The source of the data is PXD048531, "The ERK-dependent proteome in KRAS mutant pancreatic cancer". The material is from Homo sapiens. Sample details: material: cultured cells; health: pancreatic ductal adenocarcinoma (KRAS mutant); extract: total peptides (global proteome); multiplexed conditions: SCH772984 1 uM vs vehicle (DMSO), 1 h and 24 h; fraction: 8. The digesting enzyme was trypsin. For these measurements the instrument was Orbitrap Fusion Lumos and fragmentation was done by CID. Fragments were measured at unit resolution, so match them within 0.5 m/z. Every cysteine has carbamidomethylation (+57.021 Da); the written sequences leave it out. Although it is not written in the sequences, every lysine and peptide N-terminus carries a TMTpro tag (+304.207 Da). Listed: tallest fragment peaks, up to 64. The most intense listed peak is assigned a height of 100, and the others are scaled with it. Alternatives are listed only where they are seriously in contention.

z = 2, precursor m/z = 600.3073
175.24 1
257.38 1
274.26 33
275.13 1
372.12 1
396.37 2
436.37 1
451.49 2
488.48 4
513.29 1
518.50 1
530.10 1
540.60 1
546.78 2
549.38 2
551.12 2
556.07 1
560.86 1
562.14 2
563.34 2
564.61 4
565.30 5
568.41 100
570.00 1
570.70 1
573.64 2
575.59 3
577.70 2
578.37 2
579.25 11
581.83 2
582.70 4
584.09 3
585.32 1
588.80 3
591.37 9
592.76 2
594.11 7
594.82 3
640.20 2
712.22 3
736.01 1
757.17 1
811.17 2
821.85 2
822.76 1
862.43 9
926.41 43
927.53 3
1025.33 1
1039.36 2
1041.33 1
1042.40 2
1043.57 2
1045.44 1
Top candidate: MM(ox)EVDVR - 80%; else M(ox)MEVDVR - 15%
Same sequence; the site is what is uncertain.
Species: Homo sapiens | Neutral mass: 1198.600 Da
Peak annotations for the first candidate:
- 274.26: y2
- 488.48: y4
- 565.30: b2-H2O
- 591.37: precursor-H2O^2
- 712.22: b3
- 926.41: b5
- 927.53: b5 iso1